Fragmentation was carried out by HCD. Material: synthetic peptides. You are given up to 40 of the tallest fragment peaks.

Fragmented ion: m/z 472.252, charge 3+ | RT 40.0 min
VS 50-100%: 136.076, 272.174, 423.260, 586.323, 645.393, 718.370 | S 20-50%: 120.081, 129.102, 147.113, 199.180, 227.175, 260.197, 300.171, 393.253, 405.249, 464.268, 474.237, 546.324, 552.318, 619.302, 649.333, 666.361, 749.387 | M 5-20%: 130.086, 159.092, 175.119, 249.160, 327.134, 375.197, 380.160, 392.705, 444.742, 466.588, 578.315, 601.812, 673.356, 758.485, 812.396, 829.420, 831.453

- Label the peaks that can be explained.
  147.113: y1 +K
260.197: y2 +L
423.260: y3 +Y
586.323: y4 +Y
749.387: y5 +Y
375.197: y5^2
405.249: b3 +KYL
552.318: b4 +F
666.361: b5 +N
829.420: b6 +Y
129.102: y1-H2O
130.086: y1-NH3
649.333: b5-NH3
812.396: b6-NH3
327.134: int YY
120.081: imm F
136.076: imm Y

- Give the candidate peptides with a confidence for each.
  KYLFNYYYLK - 0.99

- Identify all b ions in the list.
  b3, b4, b5 and b6.

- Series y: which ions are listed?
  y1, y2, y3, y4 and y5.

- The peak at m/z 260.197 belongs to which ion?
  You are looking at y2 at m/z 260.197, which corresponds to the last 2 residues (LK), charge 1+.